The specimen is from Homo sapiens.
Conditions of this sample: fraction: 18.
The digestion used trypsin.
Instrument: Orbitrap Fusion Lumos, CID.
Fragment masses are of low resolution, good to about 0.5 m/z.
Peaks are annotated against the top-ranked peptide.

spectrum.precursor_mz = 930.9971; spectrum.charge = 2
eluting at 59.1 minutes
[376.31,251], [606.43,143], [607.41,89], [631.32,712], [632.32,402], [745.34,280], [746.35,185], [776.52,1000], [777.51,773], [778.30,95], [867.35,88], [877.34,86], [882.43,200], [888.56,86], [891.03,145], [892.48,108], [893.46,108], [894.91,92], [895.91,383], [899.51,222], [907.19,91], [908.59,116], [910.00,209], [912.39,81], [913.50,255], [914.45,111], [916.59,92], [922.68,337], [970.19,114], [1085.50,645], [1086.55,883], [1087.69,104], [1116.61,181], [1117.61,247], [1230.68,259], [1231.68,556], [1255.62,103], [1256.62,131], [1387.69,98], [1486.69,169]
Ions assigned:
* 776.52 = y5
* 631.32 = b4
* 1085.50 = b8
* 745.34 = b5
* 1230.68 = y9
* 376.31 = y1
* 1116.61 = y8
* 606.43 = y3
* 1255.62 = b10
Candidates, best first:
1) [+229.1629]-ASQDNPQDGIMVK[+229.1629] (prob. 99%)
Modified residues: a TMT 6/10/11-plex tag on the N-terminus and a TMT 6/10/11-plex tag on K13 | Molecular formula: C73[13C]8H135N19[15N]2O26S | Backbone bonds with an ion: 5 of 12 | Source protein: Serine-protein kinase ATM (ATM, Q13315) | Protein positions: 1634-1646 | Species: Homo sapiens | Measured neutral mass: 1859.980 Da | Stretches of unproven order: A1-D4, P6-D8, G9-I10, M11-V12